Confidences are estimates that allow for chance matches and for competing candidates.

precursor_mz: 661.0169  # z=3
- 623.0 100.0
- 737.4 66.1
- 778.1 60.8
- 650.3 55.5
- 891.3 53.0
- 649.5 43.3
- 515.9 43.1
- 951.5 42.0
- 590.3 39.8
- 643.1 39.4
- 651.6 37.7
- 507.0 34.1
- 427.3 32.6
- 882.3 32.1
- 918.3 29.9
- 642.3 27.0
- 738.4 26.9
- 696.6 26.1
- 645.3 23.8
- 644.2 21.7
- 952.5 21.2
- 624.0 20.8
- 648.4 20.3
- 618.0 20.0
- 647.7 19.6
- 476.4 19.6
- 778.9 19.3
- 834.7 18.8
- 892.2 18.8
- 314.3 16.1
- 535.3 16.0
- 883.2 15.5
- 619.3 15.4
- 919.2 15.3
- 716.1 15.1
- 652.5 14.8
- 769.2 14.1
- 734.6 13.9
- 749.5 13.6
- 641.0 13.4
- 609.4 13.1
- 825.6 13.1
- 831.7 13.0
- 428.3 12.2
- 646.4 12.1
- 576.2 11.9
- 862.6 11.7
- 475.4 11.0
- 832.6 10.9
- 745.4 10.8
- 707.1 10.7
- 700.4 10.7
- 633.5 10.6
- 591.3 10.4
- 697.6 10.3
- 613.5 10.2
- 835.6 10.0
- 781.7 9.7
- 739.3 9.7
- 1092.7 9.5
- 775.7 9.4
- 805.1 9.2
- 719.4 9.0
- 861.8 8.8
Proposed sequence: SILISMGQTVDVFDTNIK [99%]
Elemental formula: C87H145N21O29S
Calculated monoisotopic mass: 1980.0238 Da
Share of listed intensity explained: 48%
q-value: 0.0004
Protein: Transcription termination/antitermination protein NusG (nusG, R4ZAI3)
Position in protein: 112-129
Taxon: Streptococcus agalactiae
Measured neutral mass: 1980.029 Da
Residues the ladder does not order: S1-I2, G7-V10, D11-V12, T15-K18
Explained peaks:
m/z 623.0: b12(2+)
m/z 737.4: y6
m/z 778.1: y14(2+)
m/z 891.3: y16(2+)
m/z 515.9: b10(2+)
m/z 951.5: y8
m/z 590.3: y5
m/z 507.0: b10-18(2+)
m/z 427.3: b4
m/z 738.4: y6 iso1
m/z 696.6: b13(2+)
m/z 645.3: b6
m/z 952.5: y8 iso1
m/z 476.4: y8(2+)
m/z 834.7: y15(2+)
m/z 314.3: b3
m/z 734.6: y13(2+)
m/z 428.3: b4 iso1
m/z 646.4: b6 iso1
m/z 475.4: y4
m/z 591.3: y5 iso1

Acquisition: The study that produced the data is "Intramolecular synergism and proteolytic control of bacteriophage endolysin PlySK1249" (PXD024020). The study covers Streptococcus agalactiae FSL S3-026 and Streptococcus dysgalactiae subsp. equisimilis SK1249. The study examines how the multidomain architecture of the Streptococcus dysgalactiae phage endolysin PlySK1249 (amidase, LysM binding and CHAP endopeptidase domains) contributes to lysis and how host cell wall proteases cleave it. LC-MS/MS was used for three purposes: peptidoglycan digests from the full enzyme and truncated constructs, gel bands of proteolysed endolysin, and size-exclusion fractions of a cell wall protein extract, to identify the proteases. The protease used was trypsin. Expect fragment mass errors of up to 0.5 m/z.